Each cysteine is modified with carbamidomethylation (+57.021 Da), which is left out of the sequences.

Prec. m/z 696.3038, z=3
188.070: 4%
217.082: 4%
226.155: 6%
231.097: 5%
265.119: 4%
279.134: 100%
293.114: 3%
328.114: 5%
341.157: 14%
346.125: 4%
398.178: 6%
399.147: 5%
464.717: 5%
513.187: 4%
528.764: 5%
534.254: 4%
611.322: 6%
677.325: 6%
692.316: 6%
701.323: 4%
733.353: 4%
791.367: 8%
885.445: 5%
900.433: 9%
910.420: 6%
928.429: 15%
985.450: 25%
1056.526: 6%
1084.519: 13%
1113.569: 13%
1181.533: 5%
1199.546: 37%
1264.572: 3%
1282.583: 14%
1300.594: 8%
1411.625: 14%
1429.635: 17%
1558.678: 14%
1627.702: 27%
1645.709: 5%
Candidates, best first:
* EYIRDNHGVDTEESYPY (confidence 0.99)
Mods: none | Monoisotopic mass: 2085.8916 Da | Precursor error: -1.0 ppm | Cleavages seen: 12 of 16 | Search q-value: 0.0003 | Protein match: Cathepsin L-like (cpl-1, O45734) | Species: Caenorhabditis elegans | Observed mass: 2085.890 Da | Order taken from the database: E1-Y2, I3-D5, P16-Y17
Peak labels: 279.134 -> y2, 293.114 -> b2, 677.325 -> b5, 791.367 -> b6, 928.429 -> b7, 464.717 -> b7++, 985.450 -> b8, 1084.519 -> b9, 1199.546 -> b10, 1300.594 -> b11, 1429.635 -> b12, 1558.678 -> b13, 1645.709 -> b14, 910.420 -> b7-H2O, 534.254 -> b9-NH3++, 1181.533 -> b10-H2O, 1282.583 -> b11-H2O, 1411.625 -> b12-H2O, 1627.702 -> b14-H2O, 265.119 -> a2, 900.433 -> a7, 1056.526 -> a9, 217.082 -> int DT, 231.097 -> int TE, 328.114 -> int DTE-H2O, 346.125 -> int DTE

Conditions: The sample was obtained from Caenorhabditis elegans. Sample conditions: strain: syp-4::ha(ie29); gfp::cosa-1(meIs8); genotype: HA-tagged SYP-4, GFP-tagged COSA-1; material: meiotic nuclei from germline; time: young adult (48 hours after L1); medium: peptone-enriched nematode growth medium with E. coli OP50; treatment: bait: anti-HA antibody (SYP-4::HA); extract: anti-HA immunoprecipitation, in-gel digestion. The proteins underwent chymotrypsin digestion.